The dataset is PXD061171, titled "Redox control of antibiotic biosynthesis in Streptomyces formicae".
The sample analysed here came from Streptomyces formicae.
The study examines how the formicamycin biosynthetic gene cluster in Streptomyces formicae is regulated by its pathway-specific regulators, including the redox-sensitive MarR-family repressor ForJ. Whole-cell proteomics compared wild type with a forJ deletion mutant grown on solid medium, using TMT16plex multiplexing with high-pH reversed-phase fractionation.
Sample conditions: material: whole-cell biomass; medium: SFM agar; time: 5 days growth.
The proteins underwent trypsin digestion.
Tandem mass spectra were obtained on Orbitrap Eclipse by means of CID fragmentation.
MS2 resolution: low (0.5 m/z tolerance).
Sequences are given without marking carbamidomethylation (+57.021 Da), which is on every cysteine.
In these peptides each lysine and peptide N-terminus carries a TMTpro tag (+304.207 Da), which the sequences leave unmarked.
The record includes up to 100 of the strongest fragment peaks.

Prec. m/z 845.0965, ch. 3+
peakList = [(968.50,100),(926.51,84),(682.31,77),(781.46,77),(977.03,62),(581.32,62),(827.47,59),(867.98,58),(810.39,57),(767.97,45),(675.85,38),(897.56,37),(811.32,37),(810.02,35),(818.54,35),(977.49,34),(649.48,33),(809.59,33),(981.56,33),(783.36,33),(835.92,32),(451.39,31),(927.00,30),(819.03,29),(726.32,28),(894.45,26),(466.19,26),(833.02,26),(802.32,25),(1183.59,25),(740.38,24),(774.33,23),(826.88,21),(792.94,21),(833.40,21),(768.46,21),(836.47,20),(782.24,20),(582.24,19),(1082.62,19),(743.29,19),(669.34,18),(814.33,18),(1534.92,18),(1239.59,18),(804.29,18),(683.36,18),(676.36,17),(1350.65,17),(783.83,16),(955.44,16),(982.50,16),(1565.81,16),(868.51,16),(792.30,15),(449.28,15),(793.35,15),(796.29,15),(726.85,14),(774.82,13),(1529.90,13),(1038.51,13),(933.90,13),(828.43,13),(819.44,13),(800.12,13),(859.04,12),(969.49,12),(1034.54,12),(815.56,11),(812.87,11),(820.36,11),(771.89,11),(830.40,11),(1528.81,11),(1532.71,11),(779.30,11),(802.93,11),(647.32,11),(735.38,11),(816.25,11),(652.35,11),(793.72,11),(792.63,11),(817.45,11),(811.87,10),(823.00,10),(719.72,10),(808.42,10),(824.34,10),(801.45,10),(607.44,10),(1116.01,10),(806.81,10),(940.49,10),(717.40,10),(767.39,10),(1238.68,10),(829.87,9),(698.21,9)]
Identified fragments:
- y3, 466.19
- y4, 581.32
- y5, 682.31
- y6, 781.46
- y7, 894.45
- y8, 981.56
- y9, 1082.62
- y10, 1183.59
- y14, 1565.81
- y14^2, 783.36
- y15^2, 819.03
- b4, 669.34
- b5, 768.46
- b6, 897.56
- b7, 968.50
- b11, 1350.65
- b11^2, 675.85
- b16^2, 926.51
- b17^2, 977.03
- b19^2, 1116.01
- b13-H2O^2, 767.97
- b15-H2O^2, 867.98
- b2 or y3-NH3, 449.28
- y4+i, 582.24
- y5+i, 683.36
- b7+i, 969.49
- y8+i, 982.50
Best match: GSYGVEAPDGLTTSLVTDYQR
Confidence in the match: secure, 99%
Modifications: only the fixed ones | Elemental formula: C104[13C]7H174N26[15N]2O39 | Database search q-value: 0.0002 | Species: Streptomyces formicae | Measured neutral mass: 2532.268 Da | Residues whose order the peaks leave open: G1-G4, P8-L11, Q20-R21